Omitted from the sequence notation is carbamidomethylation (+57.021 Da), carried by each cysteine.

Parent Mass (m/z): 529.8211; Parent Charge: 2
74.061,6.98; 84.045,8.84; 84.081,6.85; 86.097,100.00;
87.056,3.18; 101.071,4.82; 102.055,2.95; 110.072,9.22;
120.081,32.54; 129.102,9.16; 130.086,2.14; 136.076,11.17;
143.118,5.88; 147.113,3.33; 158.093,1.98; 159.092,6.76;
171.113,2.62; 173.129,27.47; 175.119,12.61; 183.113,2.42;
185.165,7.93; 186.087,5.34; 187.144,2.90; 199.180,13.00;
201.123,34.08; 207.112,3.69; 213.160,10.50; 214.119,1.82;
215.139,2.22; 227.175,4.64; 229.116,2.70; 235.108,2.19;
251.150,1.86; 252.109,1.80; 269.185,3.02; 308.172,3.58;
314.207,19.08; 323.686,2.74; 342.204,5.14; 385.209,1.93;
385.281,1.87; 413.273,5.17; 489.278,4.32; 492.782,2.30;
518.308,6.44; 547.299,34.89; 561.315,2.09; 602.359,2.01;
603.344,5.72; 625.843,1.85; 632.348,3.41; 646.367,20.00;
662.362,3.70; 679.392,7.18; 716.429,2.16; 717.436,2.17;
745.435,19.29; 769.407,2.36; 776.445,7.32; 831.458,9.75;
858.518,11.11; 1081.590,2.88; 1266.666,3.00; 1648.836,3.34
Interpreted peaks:
- 175.119: y1 +R
- 547.299: y4 +PFQ
- 646.367: y5 +V
- 323.686: y5++
- 745.435: y6 +V
- 858.518: y7 +L
- 201.123: b2 +SL
- 314.207: b3 +L
- 413.273: b4 +V
- 158.093: y1-NH3
- 183.113: b2-H2O
- 173.129: a2
- 385.281: a4
- 185.165: int. LV-CO
- 199.180: int. LL-CO
- 213.160: int. LV
- 227.175: int. LL
- 84.045: imm(Q-NH3)
- 86.097: imm(L/I)
- 101.071: imm(Q)
- 120.081: imm(F)
Rank 1: SLLVVPFQR, probability 0.99
PTMs: none | Monoisotopic mass: 1057.6284 Da | Error: -0.7 ppm | Protein match: Uncharacterized protein (NEMVEDRAFT_v1g248472, A7T185) | Position in protein: 397-405 | Stretches of unproven order: S1-L2, P6-Q8

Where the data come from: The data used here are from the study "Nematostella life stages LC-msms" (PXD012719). Sample from Nematostella vectensis. The digesting enzyme was trypsin. Data acquired on Q Exactive. Note that fragments of known charge are reported as if singly charged.